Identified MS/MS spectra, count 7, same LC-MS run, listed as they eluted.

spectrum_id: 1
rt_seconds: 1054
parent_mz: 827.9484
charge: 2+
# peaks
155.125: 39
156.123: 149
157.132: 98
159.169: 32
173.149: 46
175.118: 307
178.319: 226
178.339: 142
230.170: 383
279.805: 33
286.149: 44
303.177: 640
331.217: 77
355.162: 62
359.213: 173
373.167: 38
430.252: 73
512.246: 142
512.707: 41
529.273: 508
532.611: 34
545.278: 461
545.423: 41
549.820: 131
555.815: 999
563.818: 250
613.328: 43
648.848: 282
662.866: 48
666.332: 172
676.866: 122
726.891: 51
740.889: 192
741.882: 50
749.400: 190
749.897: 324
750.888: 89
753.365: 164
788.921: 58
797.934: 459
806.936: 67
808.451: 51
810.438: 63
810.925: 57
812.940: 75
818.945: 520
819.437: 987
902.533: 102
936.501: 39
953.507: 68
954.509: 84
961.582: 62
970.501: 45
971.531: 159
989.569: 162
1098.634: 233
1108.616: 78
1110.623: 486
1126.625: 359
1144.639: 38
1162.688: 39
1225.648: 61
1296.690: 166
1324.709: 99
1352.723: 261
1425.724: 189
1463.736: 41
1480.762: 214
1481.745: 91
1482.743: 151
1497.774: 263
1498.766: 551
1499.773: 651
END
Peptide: [+229.1629]-EADK[+229.1629]SHPEQR (99%)
Modifications: a TMT 6/10/11-plex tag on the N-terminus and a TMT 6/10/11-plex tag on K4
Chemical formula: C64[13C]8H117N19[15N]2O23
Explained intensity: 61%
Cleavages seen: 8 of 9
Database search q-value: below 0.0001
Protein's organism: Homo sapiens
Identified fragments: {"y1": 175.118, "y2": 303.177, "y4": 529.273, "y5": 666.332, "y6": 753.365, "y7": 1110.623, "y7(2+)": 555.815, "y8": 1225.648, "y8(2+)": 613.328, "y9": 1296.690, "y9(2+)": 648.848, "b1": 359.213, "b2": 430.252, "b3": 545.278, "b4": 902.533, "b5": 989.569, "b6": 1126.625, "b6(2+)": 563.818, "b8": 1352.723, "b8(2+)": 676.866, "b9(2+)": 740.889, "y2-17": 286.149, "y4-17": 512.246, "b6-18": 1108.616, "a1": 331.217, "a6": 1098.634, "prec-18(2+)": 818.945, "prec-17(2+)": 819.437, "internal-PEQ": 355.162, "intact tag": 230.170}

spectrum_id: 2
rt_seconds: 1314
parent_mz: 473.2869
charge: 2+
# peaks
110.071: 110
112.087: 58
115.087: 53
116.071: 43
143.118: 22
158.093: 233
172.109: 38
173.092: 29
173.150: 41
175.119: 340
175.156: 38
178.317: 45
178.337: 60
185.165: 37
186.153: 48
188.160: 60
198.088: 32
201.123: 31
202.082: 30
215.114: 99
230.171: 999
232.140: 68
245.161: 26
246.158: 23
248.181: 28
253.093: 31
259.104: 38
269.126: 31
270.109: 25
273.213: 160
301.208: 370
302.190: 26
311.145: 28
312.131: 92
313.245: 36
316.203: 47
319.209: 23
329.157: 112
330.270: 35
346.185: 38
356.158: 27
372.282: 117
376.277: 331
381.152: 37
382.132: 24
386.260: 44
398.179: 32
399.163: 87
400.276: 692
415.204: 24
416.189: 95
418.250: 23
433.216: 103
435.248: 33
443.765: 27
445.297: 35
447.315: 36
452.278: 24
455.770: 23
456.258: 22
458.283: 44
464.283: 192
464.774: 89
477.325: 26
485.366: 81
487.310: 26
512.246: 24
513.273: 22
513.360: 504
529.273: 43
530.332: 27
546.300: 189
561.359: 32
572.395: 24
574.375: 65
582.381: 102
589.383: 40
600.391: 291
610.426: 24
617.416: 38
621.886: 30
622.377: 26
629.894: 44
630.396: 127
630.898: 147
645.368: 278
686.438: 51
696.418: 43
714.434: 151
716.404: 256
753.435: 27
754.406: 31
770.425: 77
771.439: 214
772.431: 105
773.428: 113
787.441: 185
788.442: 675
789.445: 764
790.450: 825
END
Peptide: [+229.1629]-AVISNGR (99%)
Modifications: a TMT 6/10/11-plex tag on the N-terminus
Chemical formula: C37[13C]4H73N12[15N]O12
Explained intensity: 48%
Cleavages seen: 6 of 6
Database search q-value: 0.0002
Protein's organism: Homo sapiens
Identified fragments: {"y1": 175.119, "y2": 232.140, "y3": 346.185, "y4": 433.216, "y5": 546.300, "y6": 645.368, "b1": 301.208, "b2": 400.276, "b3": 513.360, "b4": 600.391, "b5": 714.434, "y1-17": 158.093, "y2-17": 215.114, "y3-17": 329.157, "y4-18": 415.204, "y4-17": 416.189, "y5-17": 529.273, "b4-18": 582.381, "b5-18": 696.418, "a1": 273.213, "a2": 372.282, "a3": 485.366, "a4": 572.395, "a5": 686.438, "prec-18(2+)": 464.283, "prec-17(2+)": 464.774, "internal-SNG": 259.104, "Imm-R-17": 112.087, "intact tag": 230.171}

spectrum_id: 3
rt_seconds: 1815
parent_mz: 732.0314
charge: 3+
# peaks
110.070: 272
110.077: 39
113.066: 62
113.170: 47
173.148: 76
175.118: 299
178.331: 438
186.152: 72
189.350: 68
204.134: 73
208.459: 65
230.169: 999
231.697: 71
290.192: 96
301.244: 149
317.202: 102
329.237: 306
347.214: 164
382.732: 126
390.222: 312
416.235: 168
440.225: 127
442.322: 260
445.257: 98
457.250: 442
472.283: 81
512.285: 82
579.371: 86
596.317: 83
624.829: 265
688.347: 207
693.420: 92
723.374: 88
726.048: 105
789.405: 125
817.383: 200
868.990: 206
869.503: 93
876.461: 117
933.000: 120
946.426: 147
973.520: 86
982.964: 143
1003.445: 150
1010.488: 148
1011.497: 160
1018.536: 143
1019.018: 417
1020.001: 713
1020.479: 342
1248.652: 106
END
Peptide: [+229.1629]-SQGGEEEGPLSDK[+229.1629]C[+57.0215]SR (99%)
Modifications: a TMT 6/10/11-plex tag on the N-terminus, a TMT 6/10/11-plex tag on K13 and carbamidomethylation on C14
Chemical formula: C83[13C]8H150N24[15N]2O34S
Explained intensity: 34%
Cleavages seen: 8 of 15
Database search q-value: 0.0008
Protein's organism: Homo sapiens
Identified fragments: {"y1": 175.118, "y4(2+)": 390.222, "y8(2+)": 596.317, "y9": 1248.652, "y9(2+)": 624.829, "b1": 317.202, "b2": 445.257, "b5": 688.347, "b6": 817.383, "b7": 946.426, "b8": 1003.445, "b15(2+)": 1010.488, "y5-18": 876.461, "intact tag": 230.169}

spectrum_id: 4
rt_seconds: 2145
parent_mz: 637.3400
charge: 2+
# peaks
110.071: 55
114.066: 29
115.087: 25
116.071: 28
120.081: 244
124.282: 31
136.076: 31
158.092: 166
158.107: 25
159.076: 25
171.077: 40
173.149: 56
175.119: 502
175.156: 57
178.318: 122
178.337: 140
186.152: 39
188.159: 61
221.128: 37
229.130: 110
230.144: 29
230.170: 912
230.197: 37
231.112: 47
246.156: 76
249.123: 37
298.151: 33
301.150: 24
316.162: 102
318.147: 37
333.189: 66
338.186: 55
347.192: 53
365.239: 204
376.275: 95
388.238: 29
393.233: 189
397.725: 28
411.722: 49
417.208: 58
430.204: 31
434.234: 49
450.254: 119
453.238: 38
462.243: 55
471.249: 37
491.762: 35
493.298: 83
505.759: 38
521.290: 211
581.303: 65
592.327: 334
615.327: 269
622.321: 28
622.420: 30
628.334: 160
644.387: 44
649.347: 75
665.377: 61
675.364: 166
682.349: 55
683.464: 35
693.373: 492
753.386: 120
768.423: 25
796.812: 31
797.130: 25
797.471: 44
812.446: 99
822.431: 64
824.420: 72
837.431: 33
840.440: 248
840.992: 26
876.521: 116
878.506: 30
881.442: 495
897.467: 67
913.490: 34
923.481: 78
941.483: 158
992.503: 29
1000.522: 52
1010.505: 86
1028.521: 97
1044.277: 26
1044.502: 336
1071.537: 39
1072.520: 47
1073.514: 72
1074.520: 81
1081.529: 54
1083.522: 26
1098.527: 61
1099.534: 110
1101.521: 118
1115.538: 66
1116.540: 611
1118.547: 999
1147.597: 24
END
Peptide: [+229.1629]-YGAATFTSAR (99%)
Modifications: a TMT 6/10/11-plex tag on the N-terminus
Chemical formula: C54[13C]4H89N14[15N]O17
Explained intensity: 56%
Cleavages seen: 9 of 9
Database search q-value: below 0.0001
Protein's organism: Bos taurus
Identified fragments: {"y1": 175.119, "y2": 246.156, "y3": 333.189, "y4": 434.234, "y5": 581.303, "y6": 682.349, "y7": 753.386, "y8": 824.420, "y9": 881.442, "b1": 393.233, "b2": 450.254, "b3": 521.290, "b4": 592.327, "b5": 693.373, "b6": 840.440, "b7": 941.483, "b8": 1028.521, "y1-17": 158.092, "y2-17": 229.130, "y3-17": 316.162, "y4-17": 417.208, "b5-18": 675.364, "b6-18": 822.431, "b7-18": 923.481, "b8-18": 1010.505, "a1": 365.239, "a3": 493.298, "a5": 665.377, "a6": 812.446, "a7": 913.490, "a8": 1000.522, "prec-18(2+)": 628.334, "internal-SA": 159.076, "internal-TF-28": 221.128, "internal-TF-18": 231.112, "internal-TF": 249.123, "internal-GAAT": 301.150, "Imm-F": 120.081, "Imm-Y": 136.076, "intact tag": 230.170}

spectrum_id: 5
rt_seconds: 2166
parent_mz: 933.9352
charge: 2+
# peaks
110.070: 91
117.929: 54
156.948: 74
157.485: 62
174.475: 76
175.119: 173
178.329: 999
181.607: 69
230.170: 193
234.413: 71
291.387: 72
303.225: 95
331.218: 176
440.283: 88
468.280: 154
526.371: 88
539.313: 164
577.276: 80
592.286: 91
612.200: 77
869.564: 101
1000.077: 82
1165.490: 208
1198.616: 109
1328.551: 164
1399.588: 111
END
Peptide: [+229.1629]-THAYGWESEAAMER (90%)
Modifications: a TMT 6/10/11-plex tag on the N-terminus
Chemical formula: C78[13C]4H120N21[15N]O26S
Explained intensity: 46%
Cleavages seen: 6 of 13
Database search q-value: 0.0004
Protein's organism: Homo sapiens
Identified fragments: {"y1": 175.119, "y5": 577.276, "y10": 1165.490, "y11": 1328.551, "y12": 1399.588, "b1": 331.218, "b2": 468.280, "b3": 539.313, "a1": 303.225, "a2": 440.283, "Imm-H": 110.070, "intact tag": 230.170}

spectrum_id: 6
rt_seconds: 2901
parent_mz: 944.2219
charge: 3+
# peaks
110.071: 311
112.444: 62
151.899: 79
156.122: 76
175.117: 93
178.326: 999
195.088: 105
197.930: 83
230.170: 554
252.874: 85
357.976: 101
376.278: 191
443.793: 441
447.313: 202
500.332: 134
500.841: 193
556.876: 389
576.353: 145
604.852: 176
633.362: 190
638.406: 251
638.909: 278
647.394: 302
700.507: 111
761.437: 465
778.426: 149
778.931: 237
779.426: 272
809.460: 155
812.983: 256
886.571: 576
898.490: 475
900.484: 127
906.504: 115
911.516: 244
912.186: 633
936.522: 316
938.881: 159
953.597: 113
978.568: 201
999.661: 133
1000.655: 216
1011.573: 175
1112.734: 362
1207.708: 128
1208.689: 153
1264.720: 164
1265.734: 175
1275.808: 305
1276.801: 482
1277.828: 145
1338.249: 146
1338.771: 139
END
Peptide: [+229.1629]-IK[+229.1629]ADIIYPGHGPVIHNAEAK[+229.1629] (99%)
Modifications: a TMT 6/10/11-plex tag on the N-terminus, a TMT 6/10/11-plex tag on K2 and a TMT 6/10/11-plex tag on K20
Chemical formula: C122[13C]12H215N30[15N]3O33
Explained intensity: 55%
Cleavages seen: 14 of 19
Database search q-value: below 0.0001
Protein's organism: Homo sapiens
Identified fragments: {"y1": 376.278, "y2": 447.313, "y3": 576.353, "y4": 647.394, "y5": 761.437, "y6": 898.490, "y7": 1011.573, "y9": 1207.708, "y10": 1264.720, "y13(2+)": 778.426, "b2": 700.507, "b4": 886.571, "b4(2+)": 443.793, "b5": 999.661, "b5(2+)": 500.332, "b6": 1112.734, "b6(2+)": 556.876, "b7": 1275.808, "b7(2+)": 638.406, "internal-GH": 195.088, "Imm-H": 110.071, "intact tag": 230.170, "b7(2+) isotope": 638.909, "y13(2+) isotope": 778.931, "y13(2+) 2nd isotope": 779.426, "y10 isotope": 1265.734}

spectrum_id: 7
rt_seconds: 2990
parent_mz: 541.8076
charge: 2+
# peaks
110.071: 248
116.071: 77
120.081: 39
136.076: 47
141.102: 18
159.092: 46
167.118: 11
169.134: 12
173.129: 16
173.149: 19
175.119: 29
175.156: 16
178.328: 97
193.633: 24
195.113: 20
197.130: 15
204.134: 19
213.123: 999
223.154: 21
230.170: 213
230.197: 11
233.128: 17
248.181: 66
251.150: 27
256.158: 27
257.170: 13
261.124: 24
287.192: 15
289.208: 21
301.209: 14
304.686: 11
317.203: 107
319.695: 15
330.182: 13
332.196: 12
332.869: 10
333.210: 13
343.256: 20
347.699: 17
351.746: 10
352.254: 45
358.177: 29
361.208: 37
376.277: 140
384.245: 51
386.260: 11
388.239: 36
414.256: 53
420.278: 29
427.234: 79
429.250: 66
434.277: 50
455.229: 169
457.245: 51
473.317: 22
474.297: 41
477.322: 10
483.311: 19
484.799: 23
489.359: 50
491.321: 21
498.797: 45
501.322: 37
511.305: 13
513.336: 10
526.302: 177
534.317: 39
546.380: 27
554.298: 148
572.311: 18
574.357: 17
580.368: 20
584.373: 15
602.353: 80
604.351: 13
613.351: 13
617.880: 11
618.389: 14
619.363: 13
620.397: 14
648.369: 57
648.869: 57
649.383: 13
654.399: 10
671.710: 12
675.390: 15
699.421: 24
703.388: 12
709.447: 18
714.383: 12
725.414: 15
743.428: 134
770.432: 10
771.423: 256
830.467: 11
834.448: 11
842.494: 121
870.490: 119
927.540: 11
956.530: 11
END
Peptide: [+229.1629]-SPPPYVPP (98%)
Modifications: a TMT 6/10/11-plex tag on the N-terminus
Chemical formula: C50[13C]4H80N9[15N]O13
Explained intensity: 51%
Cleavages seen: 6 of 7
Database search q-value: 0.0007
Protein's organism: Homo sapiens
Identified fragments: {"y1": 116.071, "y2": 213.123, "y5": 572.311, "b1": 317.203, "b2": 414.256, "b3": 511.305, "b5": 771.423, "b6": 870.490, "y2-18": 195.113, "y4-18": 457.245, "a1": 289.208, "a2": 386.260, "a3": 483.311, "a5": 743.428, "a6": 842.494, "internal-PPY": 358.177, "internal-PPPY": 455.229, "internal-PPPYV": 554.298, "Imm-Y": 136.076, "intact tag": 230.170}

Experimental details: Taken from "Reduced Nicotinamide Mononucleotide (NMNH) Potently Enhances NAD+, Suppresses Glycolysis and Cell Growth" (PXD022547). Species sampled: Homo sapiens. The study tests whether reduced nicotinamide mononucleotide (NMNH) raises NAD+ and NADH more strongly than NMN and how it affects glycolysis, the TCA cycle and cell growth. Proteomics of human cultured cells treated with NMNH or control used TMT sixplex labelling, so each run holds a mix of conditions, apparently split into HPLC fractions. Proteins were proteolysed with trypsin. For these measurements the instrument was Orbitrap Fusion Lumos and fragmentation was done by HCD.